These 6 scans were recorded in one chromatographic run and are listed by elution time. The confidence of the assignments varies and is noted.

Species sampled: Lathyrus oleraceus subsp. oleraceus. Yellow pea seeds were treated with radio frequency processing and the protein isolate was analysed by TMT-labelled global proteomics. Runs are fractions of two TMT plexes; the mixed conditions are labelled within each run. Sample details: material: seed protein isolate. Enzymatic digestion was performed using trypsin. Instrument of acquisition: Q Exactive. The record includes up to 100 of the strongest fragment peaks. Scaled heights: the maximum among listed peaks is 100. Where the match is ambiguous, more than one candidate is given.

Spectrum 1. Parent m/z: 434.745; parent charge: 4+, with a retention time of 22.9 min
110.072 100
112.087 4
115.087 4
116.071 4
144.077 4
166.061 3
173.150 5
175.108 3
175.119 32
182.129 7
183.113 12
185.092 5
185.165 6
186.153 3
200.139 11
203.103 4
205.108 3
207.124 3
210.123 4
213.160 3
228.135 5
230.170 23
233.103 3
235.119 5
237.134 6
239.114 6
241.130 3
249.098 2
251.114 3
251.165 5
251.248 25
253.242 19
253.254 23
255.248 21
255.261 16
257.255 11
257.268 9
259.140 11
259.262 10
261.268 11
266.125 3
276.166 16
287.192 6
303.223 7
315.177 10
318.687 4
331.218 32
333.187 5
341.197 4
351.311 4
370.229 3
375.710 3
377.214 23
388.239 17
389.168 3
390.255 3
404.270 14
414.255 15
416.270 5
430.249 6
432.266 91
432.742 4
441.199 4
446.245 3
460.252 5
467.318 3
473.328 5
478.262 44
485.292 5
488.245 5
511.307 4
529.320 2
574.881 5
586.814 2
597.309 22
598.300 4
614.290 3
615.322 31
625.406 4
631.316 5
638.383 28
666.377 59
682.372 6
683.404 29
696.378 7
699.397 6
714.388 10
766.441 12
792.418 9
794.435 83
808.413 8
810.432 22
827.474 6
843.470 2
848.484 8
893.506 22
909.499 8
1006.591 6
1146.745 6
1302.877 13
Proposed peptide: (+229.16)-TTPH(+15.99)QVLVHTTTR (65%)
Measured neutral mass: 1734.951 Da
Peak assignments: 110.072: Imm-H, 432.266: b(2), 478.262: y(4), 175.119: y(1), 331.218: b(1), 615.322: y(5), 230.170: tag ion, 377.214: y(3), 597.309: y(5)-H2O, 810.432: b(5), 276.166: y(2), 414.255: b(2)-H2O, 404.270: a(2), 200.139: int(QV-CO), 259.140: y(2)-NH3, 714.388: y(6), 792.418: b(5)-H2O, 909.499: b(6), 303.223: a(1), 696.378: y(6)-H2O, 682.372: b(4), 239.114: int(HT), 237.134: int(VH), 185.165: int(VL-CO), 827.474: y(7), 228.135: int(QV), 460.252: y(4)-H2O, 185.092: int(TT-H2O), 203.103: int(TT), 511.307: b(3)-H2O, 598.300: y(5)-NH3, 112.087: Imm-R-NH3, 175.108: int(TT-CO), 446.245: b(6)-H2O++, 251.114: int(PH(+15.99)), 213.160: int(VL), 529.320: b(3)

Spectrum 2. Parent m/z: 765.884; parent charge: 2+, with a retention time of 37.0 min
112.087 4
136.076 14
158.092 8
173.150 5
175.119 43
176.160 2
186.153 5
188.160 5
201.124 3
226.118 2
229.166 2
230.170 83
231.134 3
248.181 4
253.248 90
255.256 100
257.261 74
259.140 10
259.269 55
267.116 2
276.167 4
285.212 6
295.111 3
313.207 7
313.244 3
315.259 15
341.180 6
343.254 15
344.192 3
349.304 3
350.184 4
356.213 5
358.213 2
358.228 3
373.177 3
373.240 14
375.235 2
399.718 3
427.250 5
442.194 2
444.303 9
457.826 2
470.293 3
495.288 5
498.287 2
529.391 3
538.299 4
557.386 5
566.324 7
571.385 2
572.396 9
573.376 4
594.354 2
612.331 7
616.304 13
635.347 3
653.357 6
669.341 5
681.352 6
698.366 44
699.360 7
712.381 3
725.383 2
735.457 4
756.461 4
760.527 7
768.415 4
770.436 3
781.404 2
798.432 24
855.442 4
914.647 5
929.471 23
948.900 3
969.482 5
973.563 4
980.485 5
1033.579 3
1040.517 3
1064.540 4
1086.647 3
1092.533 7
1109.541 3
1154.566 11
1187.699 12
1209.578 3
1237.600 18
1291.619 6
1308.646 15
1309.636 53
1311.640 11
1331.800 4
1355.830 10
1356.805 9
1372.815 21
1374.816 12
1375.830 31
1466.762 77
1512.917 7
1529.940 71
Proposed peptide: (+229.16)-M(+15.99)NANSVMYVTR (90%)
PTMs: a TMT 6/10/11-plex tag on the N-terminus and oxidation on M1
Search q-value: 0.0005
Species: Pisum sativum
Measured neutral mass: 1529.753 Da
Specificity: one end was not made by the enzyme
Residues the ladder does not order: none
Peak assignments: 230.170: tag ion, 175.119: y(1), 798.432: b(6)-CH4SO, 929.471: b(7)-CH4SO, 1237.600: b(9)-H2O, 136.076: Imm-Y, 1154.566: y(10), 259.140: y(2)-NH3, 158.092: y(1)-NH3, 699.360: b(5)-CH4SO, 1092.533: b(8)-CH4SO, 612.331: b(4)-CH4SO, 427.250: b(2)-CH4SO, 969.482: y(8), 669.341: y(5), 855.442: y(7), 276.167: y(2), 768.415: y(6), 538.299: y(4), 112.087: Imm-R-NH3, 1040.517: y(9), 375.235: y(3), 498.287: b(3)-CH4SO, 358.213: y(3)-NH3

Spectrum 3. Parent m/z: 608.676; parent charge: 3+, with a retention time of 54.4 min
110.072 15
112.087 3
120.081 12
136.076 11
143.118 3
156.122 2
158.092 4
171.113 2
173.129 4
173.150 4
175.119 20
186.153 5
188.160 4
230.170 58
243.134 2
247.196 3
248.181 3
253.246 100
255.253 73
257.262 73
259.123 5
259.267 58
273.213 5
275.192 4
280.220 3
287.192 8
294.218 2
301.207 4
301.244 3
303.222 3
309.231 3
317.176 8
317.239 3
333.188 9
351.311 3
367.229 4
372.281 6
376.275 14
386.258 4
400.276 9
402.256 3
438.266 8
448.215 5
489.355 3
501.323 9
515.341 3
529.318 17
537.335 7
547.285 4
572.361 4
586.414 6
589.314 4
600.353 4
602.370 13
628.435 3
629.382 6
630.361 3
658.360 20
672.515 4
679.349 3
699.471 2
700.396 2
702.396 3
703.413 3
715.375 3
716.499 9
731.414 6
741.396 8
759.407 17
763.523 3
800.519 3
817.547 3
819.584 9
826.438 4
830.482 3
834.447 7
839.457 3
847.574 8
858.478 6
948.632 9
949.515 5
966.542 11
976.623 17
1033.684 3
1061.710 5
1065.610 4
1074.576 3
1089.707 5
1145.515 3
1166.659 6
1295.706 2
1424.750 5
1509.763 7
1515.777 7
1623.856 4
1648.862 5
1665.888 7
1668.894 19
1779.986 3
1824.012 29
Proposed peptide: [+229.1629]-GLEETVC[+45.9877]TAK[+229.1629]LR (90%)
Measured neutral mass: 1823.006 Da
Peak assignments: 230.170: tag ion, 1824.012: precursor, 175.119: y(1), 658.360: b(4), 759.407: b(5), 529.318: b(3), 966.542: y(6), 716.499: y(4), 400.276: b(2), 501.323: a(3), 287.192: b(1), 741.396: b(5)-H2O, 372.281: a(2), 731.414: a(5), 858.478: b(6), 1166.659: y(8), 1424.750: y(10), 949.515: y(6)-NH3, 158.092: y(1)-NH3, 1065.610: y(7), 817.547: y(5), 628.435: y(3)-NH3, 800.519: y(5)-NH3, 830.482: a(6), 112.087: Imm-R-NH3, 699.471: y(4)-NH3, 1295.706: y(9)

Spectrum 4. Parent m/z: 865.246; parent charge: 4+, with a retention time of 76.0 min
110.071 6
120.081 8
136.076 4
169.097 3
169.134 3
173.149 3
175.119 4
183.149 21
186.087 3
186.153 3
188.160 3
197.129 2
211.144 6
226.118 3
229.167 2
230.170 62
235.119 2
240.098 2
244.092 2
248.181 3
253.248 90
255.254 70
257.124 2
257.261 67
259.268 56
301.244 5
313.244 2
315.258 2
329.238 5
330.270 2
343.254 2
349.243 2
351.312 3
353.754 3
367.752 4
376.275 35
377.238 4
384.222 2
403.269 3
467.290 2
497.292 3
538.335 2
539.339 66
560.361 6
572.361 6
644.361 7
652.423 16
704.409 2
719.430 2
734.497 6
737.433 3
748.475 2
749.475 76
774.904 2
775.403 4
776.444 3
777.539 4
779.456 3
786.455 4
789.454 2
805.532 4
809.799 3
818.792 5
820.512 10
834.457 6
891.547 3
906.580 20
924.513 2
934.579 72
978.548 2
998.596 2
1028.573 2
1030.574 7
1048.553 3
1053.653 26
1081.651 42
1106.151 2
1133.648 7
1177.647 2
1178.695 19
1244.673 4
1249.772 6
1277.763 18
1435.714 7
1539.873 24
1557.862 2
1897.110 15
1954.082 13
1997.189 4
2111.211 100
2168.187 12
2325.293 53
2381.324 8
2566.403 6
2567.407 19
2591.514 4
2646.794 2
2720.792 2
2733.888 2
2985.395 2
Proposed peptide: (+229.16)-FK(+229.16)AEFPVFDK(+229.16)VDVN(+0.98)GANAAPIYK(+229.16) (80%); or (+229.16)-FK(+229.16)AEFPVFDK(+229.16)VDVNGANAAPIYK(+229.16) as its M+1 isotope (15%)
Species: Pisum sativum
Measured neutral mass: 3456.955 Da
Peak assignments (top candidate): 2111.211: b(12), 749.475: y(4), 934.579: b(4), 539.339: y(2), 230.170: tag ion, 2325.293: b(14), 1081.651: b(5), 376.275: y(1), 1053.653: a(5), 1539.873: b(9), 183.149: int(PI-CO), 906.580: a(4), 2567.407: b(17), 1178.695: b(6), 1277.763: b(7), 652.423: y(3), 1897.110: b(10), 820.512: y(5), 120.081: Imm-F, 1133.648: y(9), 572.361: int(DK(+229.16)V), 1249.772: a(7), 211.144: int(PI), 734.497: b(2), 136.076: Imm-Y, 367.752: b(2)++, 805.532: b(3), 777.539: a(3), 377.238: b(1), 186.087: int(AN), 403.269: b(3)++, 737.433: b(13)+++, 169.134: int(PV-CO), 891.547: y(6), 169.097: int(AP), 998.596: b(11)++, 257.124: int(ANA), 349.243: a(1), 197.129: int(PV), 244.092: int(N(+0.98)GA), 719.430: int(VFDK(+229.16)), 704.409: b(12)+++

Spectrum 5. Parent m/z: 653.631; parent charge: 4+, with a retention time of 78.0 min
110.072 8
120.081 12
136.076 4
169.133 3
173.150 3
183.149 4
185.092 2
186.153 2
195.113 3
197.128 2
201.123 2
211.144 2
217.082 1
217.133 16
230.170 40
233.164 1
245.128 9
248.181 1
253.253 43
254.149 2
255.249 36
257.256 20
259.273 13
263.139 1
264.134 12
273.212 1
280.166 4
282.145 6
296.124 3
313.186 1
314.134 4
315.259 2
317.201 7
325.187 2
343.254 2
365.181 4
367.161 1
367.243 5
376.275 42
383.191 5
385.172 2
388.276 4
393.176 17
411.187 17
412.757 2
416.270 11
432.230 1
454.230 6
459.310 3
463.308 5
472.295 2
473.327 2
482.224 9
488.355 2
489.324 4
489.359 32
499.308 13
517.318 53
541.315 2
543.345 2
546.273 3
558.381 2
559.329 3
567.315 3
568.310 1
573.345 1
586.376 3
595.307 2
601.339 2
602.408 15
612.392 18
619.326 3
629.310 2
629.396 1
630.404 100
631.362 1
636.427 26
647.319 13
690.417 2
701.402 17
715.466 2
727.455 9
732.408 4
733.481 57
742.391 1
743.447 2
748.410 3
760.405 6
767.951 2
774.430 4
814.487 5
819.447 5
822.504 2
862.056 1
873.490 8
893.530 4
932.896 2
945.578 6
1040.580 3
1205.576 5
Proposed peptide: (+229.16)-LESAAIIEPPINFIVSSHSK(+229.16) as its M+1 isotope (80%)
Measured neutral mass: 2610.495 Da (M+1 peak)
Peak assignments: 376.275: y(1), 230.170: tag ion, 701.402: b(5), 120.081: Imm-F, 110.072: Imm-H, 814.487: b(6), 463.308: y(2), 774.430: y(5), 559.329: b(3), 472.295: b(2), 541.315: b(3)-H2O, 343.254: b(1), 315.259: a(1)

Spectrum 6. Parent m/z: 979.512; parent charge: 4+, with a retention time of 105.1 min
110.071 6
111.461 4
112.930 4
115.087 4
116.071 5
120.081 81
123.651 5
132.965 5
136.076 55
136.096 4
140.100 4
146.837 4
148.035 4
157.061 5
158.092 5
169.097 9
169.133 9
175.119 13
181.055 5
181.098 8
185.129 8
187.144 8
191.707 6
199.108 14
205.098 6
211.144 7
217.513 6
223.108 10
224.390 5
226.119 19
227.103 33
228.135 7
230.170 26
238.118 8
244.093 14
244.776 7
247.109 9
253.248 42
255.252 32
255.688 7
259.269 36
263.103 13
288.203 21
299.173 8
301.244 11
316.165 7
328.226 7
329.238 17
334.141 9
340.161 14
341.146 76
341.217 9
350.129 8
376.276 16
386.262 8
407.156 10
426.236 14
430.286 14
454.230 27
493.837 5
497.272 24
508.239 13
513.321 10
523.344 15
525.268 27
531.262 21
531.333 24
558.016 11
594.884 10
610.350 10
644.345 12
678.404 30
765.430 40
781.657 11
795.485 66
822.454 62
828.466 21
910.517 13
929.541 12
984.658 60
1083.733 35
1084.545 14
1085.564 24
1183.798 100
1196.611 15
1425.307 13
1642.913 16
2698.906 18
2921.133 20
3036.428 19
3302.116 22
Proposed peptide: (+229.16)-VTTFSGFDSSYTLPEN(+0.98)IAIITLQEFDHGTVLLR (55%); or (+229.16)-VTTFSGFDSSYTLPENIAIITLQEFDHGTVLLR as its M+1 isotope (20%); or (+229.16)-VTTFSGFDSSYTLPENIAIITLQ(+0.98)EFDHGTVLLR (15%)
Species: Pisum sativum
Measured neutral mass: 3914.019 Da
Peak assignments (top candidate): 120.081: Imm-F, 795.485: y(7), 822.454: b(6), 136.076: Imm-Y, 765.430: b(5), 678.404: b(4), 230.170: tag ion, 531.333: b(3), 288.203: y(2), 329.238: b(1), 1084.545: b(8), 430.286: b(2), 910.517: y(8), 175.119: y(1), 301.244: a(1), 513.321: b(3)-H2O, 407.156: int(SGFD), 328.226: int(IIT), 110.071: Imm-H, 158.092: y(1)-NH3